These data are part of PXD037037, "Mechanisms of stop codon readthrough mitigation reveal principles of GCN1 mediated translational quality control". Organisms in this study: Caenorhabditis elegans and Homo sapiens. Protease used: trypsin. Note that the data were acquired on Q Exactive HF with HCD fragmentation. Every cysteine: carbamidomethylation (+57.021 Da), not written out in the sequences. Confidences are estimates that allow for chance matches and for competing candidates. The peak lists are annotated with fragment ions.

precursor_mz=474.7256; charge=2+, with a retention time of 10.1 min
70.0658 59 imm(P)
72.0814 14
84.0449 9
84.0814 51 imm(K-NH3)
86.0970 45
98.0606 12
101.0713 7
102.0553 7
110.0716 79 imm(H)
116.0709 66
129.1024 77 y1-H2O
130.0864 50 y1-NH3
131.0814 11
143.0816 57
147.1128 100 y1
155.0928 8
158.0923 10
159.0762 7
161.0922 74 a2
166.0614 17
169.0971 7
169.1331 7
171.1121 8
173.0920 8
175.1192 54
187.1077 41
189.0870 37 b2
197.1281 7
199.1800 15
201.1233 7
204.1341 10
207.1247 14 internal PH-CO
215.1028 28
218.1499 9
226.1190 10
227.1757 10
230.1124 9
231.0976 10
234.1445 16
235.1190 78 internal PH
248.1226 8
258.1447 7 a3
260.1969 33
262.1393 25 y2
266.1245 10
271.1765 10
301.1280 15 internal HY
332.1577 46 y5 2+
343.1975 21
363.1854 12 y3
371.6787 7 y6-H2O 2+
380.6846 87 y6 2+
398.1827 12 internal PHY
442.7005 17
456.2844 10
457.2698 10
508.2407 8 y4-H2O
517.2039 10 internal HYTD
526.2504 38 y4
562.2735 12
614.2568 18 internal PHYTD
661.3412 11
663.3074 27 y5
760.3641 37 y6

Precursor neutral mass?
By the relation M = (m/z − 1.00728) × 2, M is 947.437 Da.

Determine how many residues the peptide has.
Peptide length = 8 residues.

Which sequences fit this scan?
STPHYTDK
Confidence in the match: 0.99

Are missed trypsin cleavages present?
No site was missed.